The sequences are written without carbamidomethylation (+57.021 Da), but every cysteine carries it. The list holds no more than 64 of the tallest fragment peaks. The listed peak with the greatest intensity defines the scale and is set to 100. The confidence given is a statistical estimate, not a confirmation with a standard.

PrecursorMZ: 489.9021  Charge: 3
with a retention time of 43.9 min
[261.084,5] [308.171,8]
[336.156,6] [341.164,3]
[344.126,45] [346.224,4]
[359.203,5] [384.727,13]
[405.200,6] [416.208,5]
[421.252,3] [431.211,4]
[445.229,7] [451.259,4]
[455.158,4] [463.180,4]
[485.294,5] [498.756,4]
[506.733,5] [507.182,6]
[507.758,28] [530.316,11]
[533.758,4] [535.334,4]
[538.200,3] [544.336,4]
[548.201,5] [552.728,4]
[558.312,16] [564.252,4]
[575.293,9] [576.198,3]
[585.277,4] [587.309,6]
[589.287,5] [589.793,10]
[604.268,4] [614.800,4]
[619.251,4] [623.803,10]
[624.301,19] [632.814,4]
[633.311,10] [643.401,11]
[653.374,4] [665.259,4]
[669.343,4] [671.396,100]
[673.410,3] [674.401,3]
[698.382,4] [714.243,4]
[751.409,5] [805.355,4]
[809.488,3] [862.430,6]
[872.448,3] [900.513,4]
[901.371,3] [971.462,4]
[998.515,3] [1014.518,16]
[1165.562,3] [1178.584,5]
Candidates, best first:
1) HIGHLLPMDYSAN: high
Chemical formula: C65H98N18O19S
Intensity explained: 55%
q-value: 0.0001
Source protein: N-acetyl-D-glucosamine kinase (NAGK, Q9UJ70)
Position in protein: 322-334
Species: Homo sapiens
Peptide ends: one end was not made by the enzyme
Peak assignments:
mz,ion
308.171,b3
344.126,internal-PMD
384.727,b7++
421.252,internal-IGHL
445.229,b4
498.756,b9-H2O++
507.758,b9++
530.316,a5
558.312,b5
589.287,b10++
623.803,b11-H2O++
632.814,b11++
643.401,a6
665.259,internal-PMDYSA
671.396,b6
1014.518,b9

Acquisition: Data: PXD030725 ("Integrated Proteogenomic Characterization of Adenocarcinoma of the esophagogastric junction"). Sample source (organism): Homo sapiens. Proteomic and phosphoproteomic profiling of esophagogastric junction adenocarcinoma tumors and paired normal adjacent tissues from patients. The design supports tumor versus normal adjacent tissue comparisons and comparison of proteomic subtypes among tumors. Experimental condition: material: esophagogastric junction tissue. Proteins were cut into peptides with trypsin. MS/MS acquired on autoflex.